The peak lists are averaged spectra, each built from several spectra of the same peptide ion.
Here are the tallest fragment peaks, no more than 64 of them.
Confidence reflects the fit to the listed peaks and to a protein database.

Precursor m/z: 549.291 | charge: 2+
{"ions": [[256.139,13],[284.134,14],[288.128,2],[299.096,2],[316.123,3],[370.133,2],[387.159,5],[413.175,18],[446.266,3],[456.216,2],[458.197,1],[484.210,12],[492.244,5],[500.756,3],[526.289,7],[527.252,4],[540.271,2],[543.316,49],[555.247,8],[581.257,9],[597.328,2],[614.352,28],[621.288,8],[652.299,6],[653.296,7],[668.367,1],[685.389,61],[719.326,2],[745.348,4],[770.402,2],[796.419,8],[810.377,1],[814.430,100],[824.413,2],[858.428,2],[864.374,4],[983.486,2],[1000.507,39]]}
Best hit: PWEAAPGTIR
Probability correct: 0.99
Formula: C50H76N14O14
Intensity explained: 90%
Stretches of unproven order: G7-R10
Fragment ions: y4 = 446.266; y5 = 543.316; y6 = 614.352; y7 = 685.389; y8 = 814.430; y9 = 1000.507; y9²⁺ = 500.756; b2 = 284.134; b3 = 413.175; b4 = 484.210; b5 = 555.247; b6 = 652.299; y5-NH3 = 526.289; y6-NH3 = 597.328; y7-NH3 = 668.367; y8-H2O = 796.419; y9-NH3 = 983.486; y9-NH3²⁺ = 492.244; a2 = 256.139; a4 = 456.216; a5 = 527.252; prec-H2O²⁺ = 540.271; internal WE-CO = 288.128; internal WE = 316.123; internal WEA = 387.159; internal WEAA = 458.197

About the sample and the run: Material from Zea mays was analysed. Dissociation method: CID.